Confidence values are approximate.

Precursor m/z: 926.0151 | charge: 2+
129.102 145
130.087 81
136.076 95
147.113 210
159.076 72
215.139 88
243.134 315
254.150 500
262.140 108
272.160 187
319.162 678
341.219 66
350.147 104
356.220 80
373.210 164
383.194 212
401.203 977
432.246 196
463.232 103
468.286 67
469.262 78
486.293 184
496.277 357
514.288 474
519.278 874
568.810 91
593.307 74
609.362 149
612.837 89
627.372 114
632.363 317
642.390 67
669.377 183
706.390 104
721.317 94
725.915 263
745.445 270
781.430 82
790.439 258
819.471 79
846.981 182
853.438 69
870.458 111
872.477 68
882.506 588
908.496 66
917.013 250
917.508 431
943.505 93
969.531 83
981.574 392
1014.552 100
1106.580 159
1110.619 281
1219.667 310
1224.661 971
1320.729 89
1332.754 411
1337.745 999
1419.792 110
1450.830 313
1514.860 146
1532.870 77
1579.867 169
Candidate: GTIEILNEVHLISIGDK
Posterior probability: 0.99
Alternative assignments: none found
Chemical formula: C82H139N21O27
Calculated mass: 1850.0149 Da
Share of listed intensity explained: 92%
Measured neutral mass: 1850.016 Da
Order not shown by the fragments: G1-T2
Fragment annotation:
- y12, 1337.745
- b4, 401.203
- y11, 1224.661
- y5, 519.278
- y3, 319.162
- y8, 882.506
- b3-H2O, 254.150
- b5, 514.288
- precursor-NH3^2, 917.508
- b12, 1332.754
- y9, 981.574
- b5-H2O, 496.277
- y6, 632.363
- IE internal, 243.134
- y13, 1450.830
- b11, 1219.667
- y10, 1110.619
- y7, 745.445
- y13^2, 725.915
- y14^2, 790.439
- precursor-H2O^2, 917.013
- b4-H2O, 383.194
- y1, 147.113
- y4, 432.246
- b3, 272.160
- a5, 486.293
- y12^2, 669.377
- y15^2, 846.981
- y14, 1579.867
- a4, 373.210
- b10, 1106.580
- b6-H2O, 609.362
- b14-H2O, 1514.860
- y1-H2O, 129.102
- b6, 627.372
- b8, 870.458
- b13, 1419.792
- y2, 262.140
- y12-NH3, 1320.729
- y11^2, 612.837
- TI internal, 215.139
- b9, 969.531
- y14-H2O^2, 781.430
- y1-NH3, 130.087
- IEI internal, 356.220
- b14, 1532.870
- b2, 159.076
- b8-NH3, 853.438
- ILN internal, 341.219

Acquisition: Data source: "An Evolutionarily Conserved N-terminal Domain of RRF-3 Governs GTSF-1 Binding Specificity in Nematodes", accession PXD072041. The study's record names Caenorhabditis briggsae and Pristionchus pacificus. The sample: material: whole animals (gravid adults); genotype: wild type; treatment: IgG control (rabbit IgG); time: adult; extract: immunoprecipitation. The digest was prepared with trypsin. Acquisition details: instrument Q Exactive Plus, fragmentation HCD.